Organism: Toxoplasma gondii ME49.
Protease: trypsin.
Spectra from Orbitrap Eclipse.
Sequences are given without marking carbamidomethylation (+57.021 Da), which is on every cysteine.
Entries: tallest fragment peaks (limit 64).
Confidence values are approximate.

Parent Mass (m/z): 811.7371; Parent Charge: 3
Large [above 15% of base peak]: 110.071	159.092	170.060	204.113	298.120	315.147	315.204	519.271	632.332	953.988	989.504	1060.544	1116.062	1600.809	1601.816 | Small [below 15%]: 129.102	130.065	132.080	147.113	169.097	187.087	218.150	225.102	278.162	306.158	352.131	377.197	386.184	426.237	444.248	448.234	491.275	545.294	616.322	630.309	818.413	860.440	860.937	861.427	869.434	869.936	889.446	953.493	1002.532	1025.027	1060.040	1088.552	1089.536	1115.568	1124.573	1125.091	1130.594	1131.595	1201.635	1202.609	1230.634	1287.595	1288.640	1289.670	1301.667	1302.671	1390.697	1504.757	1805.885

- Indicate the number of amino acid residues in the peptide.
  24 residues long.

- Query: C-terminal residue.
  Lysine [K].

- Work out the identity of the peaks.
  147.113 = y1 | 218.150 = y2 | 315.204 = y3 | 444.248 = y4 | 545.294 = y5 | 632.332 = y6 | 818.413 = y7 | 889.446 = y8 | 1002.532 = y9 | 1130.594 = y11 | 1201.635 = y12 | 1288.640 = y13 | 1600.809 = y16 | 869.434 = y17^2 | 953.493 = y19^2 | 1060.040 = y22^2 | 315.147 = b2 | 386.184 = b3 | 129.102 = y1-H2O | 426.237 = y4-H2O | 860.440 = y17-H2O^2 | 860.937 = y17-NH3^2 | 1115.568 = y23-NH3^2 | 298.120 = b2-NH3 | 169.097 = internal AP | 306.158 = internal PAH | 377.197 = internal APAH | 110.071 = imm H | 159.092 = imm W | 869.936 = y17^2 isotope | 1131.595 = y11 isotope | 1601.816 = y16 isotope

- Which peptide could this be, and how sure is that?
  WQAAAPAHPNTSAGALAWSTEPAK
Reliability: 99%

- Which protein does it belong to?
  Uncharacterized protein (TGME49_217510, S8G8Y2), residues 123 to 146.

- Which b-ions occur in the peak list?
  b2 and b3.

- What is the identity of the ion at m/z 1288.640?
  m/z: 1288.640 | Ion: y13 | Description: the last 13 residues (SAGALAWSTEPAK), charge 1+

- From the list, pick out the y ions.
  y1, y2, y3, y4, y5, y6, y7, y8, y9, y11, y12, y13, y16, y17, y19 and y22.